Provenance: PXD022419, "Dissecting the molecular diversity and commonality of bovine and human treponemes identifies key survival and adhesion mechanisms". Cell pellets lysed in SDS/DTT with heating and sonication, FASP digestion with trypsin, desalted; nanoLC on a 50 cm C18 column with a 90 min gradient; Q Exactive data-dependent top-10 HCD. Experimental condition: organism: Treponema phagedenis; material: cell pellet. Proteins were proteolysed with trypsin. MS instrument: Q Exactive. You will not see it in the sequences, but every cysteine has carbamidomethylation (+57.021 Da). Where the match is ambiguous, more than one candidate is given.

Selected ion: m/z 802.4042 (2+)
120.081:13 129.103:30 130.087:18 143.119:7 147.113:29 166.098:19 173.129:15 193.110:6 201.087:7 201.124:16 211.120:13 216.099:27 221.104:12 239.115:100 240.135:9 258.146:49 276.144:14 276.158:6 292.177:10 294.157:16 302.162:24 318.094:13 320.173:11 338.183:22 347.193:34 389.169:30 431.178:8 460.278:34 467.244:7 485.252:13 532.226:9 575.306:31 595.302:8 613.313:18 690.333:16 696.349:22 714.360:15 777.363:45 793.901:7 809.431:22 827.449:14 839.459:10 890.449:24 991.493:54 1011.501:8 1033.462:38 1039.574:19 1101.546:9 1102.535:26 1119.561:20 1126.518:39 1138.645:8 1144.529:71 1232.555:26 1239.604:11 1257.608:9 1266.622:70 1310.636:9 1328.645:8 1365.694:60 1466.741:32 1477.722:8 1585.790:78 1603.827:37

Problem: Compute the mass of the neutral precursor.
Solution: 1602.794 Da, found by subtracting 1.00728 from the m/z and multiplying the difference by 2.

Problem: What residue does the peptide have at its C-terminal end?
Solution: Lysine, K.

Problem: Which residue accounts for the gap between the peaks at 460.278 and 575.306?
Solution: Subtraction gives 115.028, which matches the residue mass of aspartate (D) (115.027).

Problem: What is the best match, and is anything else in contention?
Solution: HTVFQTLSDDLAEK
Assignment confidence: 0.99

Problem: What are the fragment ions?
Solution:
147.113	y1
276.158	y2
347.193	y3
460.278	y4
575.306	y5
690.333	y6
777.363	y7
890.449	y8
991.493	y9
1119.561	y10
1266.622	y11
1365.694	y12
1466.741	y13
239.115	b2
338.183	b3
485.252	b4
613.313	b5
714.360	b6
827.449	b7
1144.529	b10
1257.608	b11
1328.645	b12
129.103	y1-18
130.087	y1-17
258.146	y2-18
1101.546	y10-18
1102.535	y10-17
221.104	b2-18
320.173	b3-18
467.244	b4-18
595.302	b5-18
696.349	b6-18
809.431	b7-18
1011.501	b9-18
1126.518	b10-18
1239.604	b11-18
1310.636	b12-18
211.120	a2
173.129	internal TV-28
201.087	internal AE
201.124	internal TV
318.094	internal SDD
431.178	internal LSDD
120.081	F immonium

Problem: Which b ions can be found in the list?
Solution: b2, b3, b4, b5, b6, b7, b10, b11 and b12.

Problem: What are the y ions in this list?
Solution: y1, y2, y3, y4, y5, y6, y7, y8, y9, y10, y11, y12 and y13.

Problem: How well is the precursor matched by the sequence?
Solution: theoretical_mz=802.4018; error=+3.1 ppm.

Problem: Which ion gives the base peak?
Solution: m/z 239.115 is assigned as b2, that is, the first 2 residues (HT), charge 1+.